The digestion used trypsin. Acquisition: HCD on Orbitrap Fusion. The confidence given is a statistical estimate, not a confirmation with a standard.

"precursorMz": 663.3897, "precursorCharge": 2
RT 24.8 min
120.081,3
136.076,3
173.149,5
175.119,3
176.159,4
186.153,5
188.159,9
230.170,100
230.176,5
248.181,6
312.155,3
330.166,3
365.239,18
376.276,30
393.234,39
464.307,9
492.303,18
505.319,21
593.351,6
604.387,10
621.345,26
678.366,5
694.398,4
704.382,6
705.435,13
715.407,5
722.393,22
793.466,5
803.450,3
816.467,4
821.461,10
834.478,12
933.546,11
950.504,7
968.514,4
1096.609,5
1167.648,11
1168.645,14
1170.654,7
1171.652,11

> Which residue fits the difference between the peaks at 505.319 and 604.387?
The observed gap, 99.068, agrees with the residue mass of valine (V), 99.068.

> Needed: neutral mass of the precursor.
Neutral mass: 1324.765 Da; formula: (m/z − 1.00728) × 2.

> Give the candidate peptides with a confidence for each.
[TMT6plex]-YVETVEK[TMT6plex] (0.99)

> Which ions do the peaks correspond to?
136.076 imm(Y), 230.170 intact tag, 312.155 int VET-H2O, 330.166 int VET, 365.239 a1, 376.276 y1, 393.234 b1, 464.307 a2, 492.303 b2, 505.319 y2, 593.351 a3, 604.387 y3, 621.345 b3, 694.398 a4, 704.382 b4-H2O, 705.435 y4, 722.393 b4, 793.466 a5, 803.450 b5-H2O, 816.467 y5-H2O, 821.461 b5, 834.478 y5, 933.546 y6, 950.504 b6

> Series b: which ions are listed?
b1, b2, b3, b4, b5 and b6.

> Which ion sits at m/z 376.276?
At m/z 376.276: y1, corresponding to the last residue (K), charge 1+.